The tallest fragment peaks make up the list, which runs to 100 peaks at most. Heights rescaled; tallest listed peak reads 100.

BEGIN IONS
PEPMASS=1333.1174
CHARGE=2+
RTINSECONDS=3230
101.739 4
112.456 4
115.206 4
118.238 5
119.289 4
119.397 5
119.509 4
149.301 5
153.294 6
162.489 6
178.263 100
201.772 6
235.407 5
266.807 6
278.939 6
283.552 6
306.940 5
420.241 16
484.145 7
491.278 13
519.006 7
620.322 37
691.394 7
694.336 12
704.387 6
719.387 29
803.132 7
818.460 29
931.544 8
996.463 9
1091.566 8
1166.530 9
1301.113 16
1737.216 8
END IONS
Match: [TMTpro]-DAEVVLC[Carbamidomethyl]GGTESM[Oxidation]SQSPYC[Carbamidomethyl]VR, 90%
Molecular formula: C103[13C]7H178N28[15N]2O40S3
Monoisotopic mass: 2664.2154 Da
Precursor error: +1.8 ppm
Explained intensity: 47%
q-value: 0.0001
Stretches of unproven order: G8-M13, S14-S16, P17-R21
Assigned peaks:
m/z 420.241: b1
m/z 491.278: b2
m/z 620.322: b3
m/z 691.394: a4
m/z 694.336: y5
m/z 719.387: b4
m/z 818.460: b5
m/z 931.544: b6
m/z 996.463: y8
m/z 1091.566: b7
m/z 1166.530: y10-CH4SO
m/z 1301.113: precursor-CH4SO^2+

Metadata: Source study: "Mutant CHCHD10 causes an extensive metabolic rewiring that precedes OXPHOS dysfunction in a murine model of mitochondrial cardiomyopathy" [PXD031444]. Sample: Mus musculus. The proteins had been digested by trypsin. Data were collected with HCD fragmentation on Orbitrap Fusion Lumos.